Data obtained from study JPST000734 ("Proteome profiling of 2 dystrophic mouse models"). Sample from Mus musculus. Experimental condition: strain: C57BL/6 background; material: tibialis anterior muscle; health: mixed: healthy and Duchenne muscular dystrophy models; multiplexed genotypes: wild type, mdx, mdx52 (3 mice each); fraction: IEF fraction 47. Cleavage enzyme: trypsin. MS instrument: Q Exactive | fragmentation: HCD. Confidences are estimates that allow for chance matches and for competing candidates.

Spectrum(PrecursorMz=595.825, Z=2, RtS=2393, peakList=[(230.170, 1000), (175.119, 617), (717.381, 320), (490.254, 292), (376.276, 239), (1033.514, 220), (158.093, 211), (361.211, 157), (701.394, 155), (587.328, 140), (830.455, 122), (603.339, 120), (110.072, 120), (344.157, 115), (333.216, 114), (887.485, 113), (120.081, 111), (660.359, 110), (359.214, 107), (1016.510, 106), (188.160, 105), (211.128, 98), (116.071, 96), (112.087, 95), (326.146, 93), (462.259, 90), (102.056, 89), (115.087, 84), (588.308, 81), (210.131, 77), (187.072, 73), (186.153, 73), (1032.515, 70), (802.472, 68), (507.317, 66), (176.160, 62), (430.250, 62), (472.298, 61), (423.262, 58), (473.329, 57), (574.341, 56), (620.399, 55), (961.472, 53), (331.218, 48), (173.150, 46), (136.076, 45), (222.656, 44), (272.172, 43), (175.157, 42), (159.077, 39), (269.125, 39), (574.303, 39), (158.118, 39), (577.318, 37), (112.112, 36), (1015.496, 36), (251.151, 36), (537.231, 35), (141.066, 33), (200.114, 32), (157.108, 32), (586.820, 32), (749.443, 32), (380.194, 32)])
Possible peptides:
1. [+229.1629]-MELGGLGER (very high, 99%)
Calculated mass: 1189.6328 Da
Share of listed intensity explained: 53%
Cleavages seen: 7 of 8
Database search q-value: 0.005
Measured neutral mass: 1189.635 Da
Fragment assignments:
cleaved tag	230.170
y1	175.119
b5	717.381
b2	490.254
y1-17	158.093
b1	361.211
y7	701.394
b3	603.339
y3-17	344.157
a1	333.216
b7	887.485
b4	660.359
imm. R-17	112.087
a2	462.259
imm. E	102.056
y6	588.308
y1-18	157.108
prec-18^2+	586.820